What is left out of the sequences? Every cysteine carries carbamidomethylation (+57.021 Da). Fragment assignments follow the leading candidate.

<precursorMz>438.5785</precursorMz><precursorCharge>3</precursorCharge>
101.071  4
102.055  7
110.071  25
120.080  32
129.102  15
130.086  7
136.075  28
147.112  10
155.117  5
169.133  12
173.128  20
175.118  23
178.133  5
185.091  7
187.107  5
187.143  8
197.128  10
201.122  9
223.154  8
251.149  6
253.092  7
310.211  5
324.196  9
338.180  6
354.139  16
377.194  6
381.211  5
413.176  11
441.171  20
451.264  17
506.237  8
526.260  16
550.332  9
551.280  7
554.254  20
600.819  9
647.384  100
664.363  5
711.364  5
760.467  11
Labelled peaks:
175.12 → y1
338.18 → y2
451.26 → y3
550.33 → y4
647.38 → y5
324.20 → y5^2+
760.47 → y6
600.82 → y10^2+
201.12 → b2
554.25 → b5
173.13 → a2
526.26 → a5
169.13 → int PV-CO
197.13 → int PV
223.15 → int HI-CO
251.15 → int HI
253.09 → int DH
310.21 → int IPV
354.14 → int TDH
441.17 → int STDH
110.07 → H immonium
136.08 → Y immonium
Plausible peptides:
- LSTDHIPVLYR - 99%
Modifications: none
Molecular formula: C60H96N16O17
Theoretical neutral mass: 1312.7139 Da
Precursor error: -0.2 ppm
Matched intensity: 72%
Bond coverage: 8 of 10
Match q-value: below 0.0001
Observed mass: 1312.714 Da
Residues the ladder does not order: T3-H5

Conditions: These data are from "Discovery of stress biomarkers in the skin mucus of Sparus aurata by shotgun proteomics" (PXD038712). The sample derives from Sparus aurata. The proteins were cleaved with trypsin. These spectra were measured on Q Exactive.